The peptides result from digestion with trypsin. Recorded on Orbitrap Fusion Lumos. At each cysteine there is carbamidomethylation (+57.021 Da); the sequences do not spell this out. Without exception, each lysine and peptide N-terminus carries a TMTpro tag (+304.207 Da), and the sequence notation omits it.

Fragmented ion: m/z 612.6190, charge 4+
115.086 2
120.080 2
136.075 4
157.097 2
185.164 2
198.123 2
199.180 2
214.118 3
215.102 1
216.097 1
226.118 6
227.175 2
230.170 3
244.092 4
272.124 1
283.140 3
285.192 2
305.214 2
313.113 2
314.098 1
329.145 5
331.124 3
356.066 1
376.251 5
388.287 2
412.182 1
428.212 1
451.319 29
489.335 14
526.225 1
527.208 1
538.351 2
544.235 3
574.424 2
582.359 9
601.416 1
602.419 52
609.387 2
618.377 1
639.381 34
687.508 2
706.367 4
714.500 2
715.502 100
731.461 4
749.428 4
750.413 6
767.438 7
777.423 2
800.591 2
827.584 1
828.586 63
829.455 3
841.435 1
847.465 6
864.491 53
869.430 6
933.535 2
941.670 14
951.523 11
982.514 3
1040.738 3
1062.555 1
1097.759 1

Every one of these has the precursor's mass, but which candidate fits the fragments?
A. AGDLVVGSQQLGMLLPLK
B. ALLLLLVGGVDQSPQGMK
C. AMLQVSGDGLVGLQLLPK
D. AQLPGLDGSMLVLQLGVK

B = ALLLLLVGGVDQSPQGMK.

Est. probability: 99%
Peak assignments: 157.097 internal-VG | 198.123 internal-PQ-CO | 199.180 internal-LL-CO | 214.118 internal-VGG | 215.102 internal-VD | 216.097 internal-QS | 226.118 internal-PQ | 227.175 internal-LL | 244.092 internal-DQ | 272.124 internal-GVD | 283.140 internal-PQG | 305.214 intact tag | 313.113 internal-DQS-H2O | 329.145 internal-GGVD | 331.124 internal-DQS | 376.251 b1 | 451.319 y1 | 489.335 b2 | 574.424 a3 | 582.359 y2 | 602.419 b3 | 639.381 y3 | 687.508 a4 | 715.502 b4 | 749.428 y4-H2O | 750.413 y4-NH3 | 767.438 y4 | 800.591 a5 | 828.586 b5 | 847.465 y5-NH3 | 864.491 y5 | 941.670 b6 | 951.523 y6 | 1040.738 b7 | 1062.555 y7-NH3 | 1097.759 b8